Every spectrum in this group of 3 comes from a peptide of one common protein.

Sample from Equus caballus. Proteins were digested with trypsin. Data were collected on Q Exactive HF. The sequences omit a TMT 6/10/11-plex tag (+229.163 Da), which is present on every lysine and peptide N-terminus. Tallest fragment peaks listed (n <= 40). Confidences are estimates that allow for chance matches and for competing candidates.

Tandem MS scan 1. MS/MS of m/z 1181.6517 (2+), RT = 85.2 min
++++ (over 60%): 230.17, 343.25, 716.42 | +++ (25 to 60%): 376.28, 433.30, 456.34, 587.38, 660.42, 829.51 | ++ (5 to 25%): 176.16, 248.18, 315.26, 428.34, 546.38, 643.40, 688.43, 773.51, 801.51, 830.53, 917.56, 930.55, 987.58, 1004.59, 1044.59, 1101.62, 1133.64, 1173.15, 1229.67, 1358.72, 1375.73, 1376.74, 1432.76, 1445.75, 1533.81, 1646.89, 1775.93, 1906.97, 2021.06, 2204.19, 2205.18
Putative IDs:
- LIMELTGGGQESSGLNLGK - very high, 99%
Peak assignments:
cleaved tag	230.17
a1	315.26
b1	343.25
y1	376.28
a2	428.34
y2	433.30
b2	456.34
y3	546.38
b3	587.38
y4-17	643.40
y4	660.42
a4	688.43
b4	716.42
y5	773.51
a5	801.51
b5	829.51
y6	830.53
y7	917.56
b6	930.55
b7	987.58
y8	1004.59
b8	1044.59
b9	1101.62
y9	1133.64
precursor-17^2	1173.15
b10	1229.67
b11	1358.72
y12	1375.73
y12 M+1	1376.74
y13	1432.76
b12	1445.75
y14	1533.81
y15	1646.89
y16	1775.93
y17	1906.97

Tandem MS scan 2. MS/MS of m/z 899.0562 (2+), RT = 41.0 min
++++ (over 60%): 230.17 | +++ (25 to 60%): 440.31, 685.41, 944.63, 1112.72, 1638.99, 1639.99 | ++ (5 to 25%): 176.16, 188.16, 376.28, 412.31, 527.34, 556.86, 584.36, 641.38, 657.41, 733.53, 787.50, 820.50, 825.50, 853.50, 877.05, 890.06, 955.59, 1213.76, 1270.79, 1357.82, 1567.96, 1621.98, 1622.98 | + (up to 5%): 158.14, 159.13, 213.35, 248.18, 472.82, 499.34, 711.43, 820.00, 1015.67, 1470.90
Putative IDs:
- PLSGTPAPNKK - very high, 99%
Peak assignments:
cleaved tag	230.17
y1	376.28
a2	412.31
b2	440.31
a3	499.34
b3	527.34
y6^2	556.86
b4	584.36
a5	657.41
b5	685.41
b10^2	711.43
y2	733.53
a7	825.50
b7	853.50
precursor-18^2	890.06
y4	944.63
y5	1015.67
y6	1112.72
y7	1213.76
y8	1270.79
y9	1357.82
y10	1470.90

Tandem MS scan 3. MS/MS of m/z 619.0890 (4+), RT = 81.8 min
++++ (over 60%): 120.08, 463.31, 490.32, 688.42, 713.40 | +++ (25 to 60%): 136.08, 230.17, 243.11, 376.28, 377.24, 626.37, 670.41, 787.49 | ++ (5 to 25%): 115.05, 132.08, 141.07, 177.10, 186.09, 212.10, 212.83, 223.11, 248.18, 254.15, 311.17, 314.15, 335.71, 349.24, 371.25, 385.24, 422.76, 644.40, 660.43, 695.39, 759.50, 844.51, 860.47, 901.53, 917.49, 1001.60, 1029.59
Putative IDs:
- FLPTVGGQLGTAGQGFSYSK - very high, 99%
Peak assignments:
int. GG	115.05
immonium F	120.08
immonium Y	136.08
int. GQ	186.09
cleaved tag	230.17
int. GGQ	243.11
int. AGQG	314.15
a1	349.24
y1	376.28
b1	377.24
y2	463.31
b2	490.32
y3	626.37
a4	660.43
b4-18	670.41
b4	688.42
y4-18	695.39
y4	713.40
a5	759.50
b5	787.49
b6	844.51
y5	860.47
b7	901.53
y6	917.49
a8	1001.60
b8	1029.59

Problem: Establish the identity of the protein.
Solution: Myozenin 1 (MYOZ1, F6YGN8).

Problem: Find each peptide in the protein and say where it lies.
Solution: PLSGTPAPNKK (2-12), LIMELTGGGQESSGLNLGK (18-36), FLPTVGGQLGTAGQGFSYSK (90-109).

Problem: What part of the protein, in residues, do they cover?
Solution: 50 of 288 residues covered (17%).